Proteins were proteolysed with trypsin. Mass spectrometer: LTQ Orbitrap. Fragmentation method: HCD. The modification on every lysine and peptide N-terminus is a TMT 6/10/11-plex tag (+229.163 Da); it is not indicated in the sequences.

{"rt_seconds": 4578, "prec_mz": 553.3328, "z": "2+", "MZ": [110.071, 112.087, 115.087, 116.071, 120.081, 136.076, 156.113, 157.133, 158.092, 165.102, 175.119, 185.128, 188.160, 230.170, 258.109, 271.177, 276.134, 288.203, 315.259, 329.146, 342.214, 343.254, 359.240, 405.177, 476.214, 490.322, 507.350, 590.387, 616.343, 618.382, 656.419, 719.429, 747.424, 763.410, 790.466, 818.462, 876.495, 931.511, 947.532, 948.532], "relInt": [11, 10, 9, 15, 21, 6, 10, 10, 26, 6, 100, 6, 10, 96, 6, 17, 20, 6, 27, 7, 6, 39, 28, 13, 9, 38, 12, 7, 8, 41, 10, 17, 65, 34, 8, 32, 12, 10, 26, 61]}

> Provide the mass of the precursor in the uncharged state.
Take the m/z, subtract 1.00728, multiply what remains by 2, and you get 1104.651 Da.

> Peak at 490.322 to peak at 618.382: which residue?
The difference is 128.060, which corresponds to glutamine (Q), residue mass 128.059.

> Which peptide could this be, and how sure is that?
IFQEALR
Estimated confidence: 0.99

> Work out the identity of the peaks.
175.119 y1
288.203 y2
359.240 y3
616.343 y5
763.410 y6
343.254 b1
490.322 b2
618.382 b3
747.424 b4
818.462 b5
158.092 y1-NH3
271.177 y2-NH3
342.214 y3-NH3
315.259 a1
590.387 a3
719.429 a4
790.466 a5
157.133 internal AL-CO
185.128 internal AL
258.109 internal QE
276.134 internal FQ
329.146 internal QEA
405.177 internal FQE
476.214 internal FQEA
112.087 imm R-NH3
120.081 imm F
230.170 cleaved tag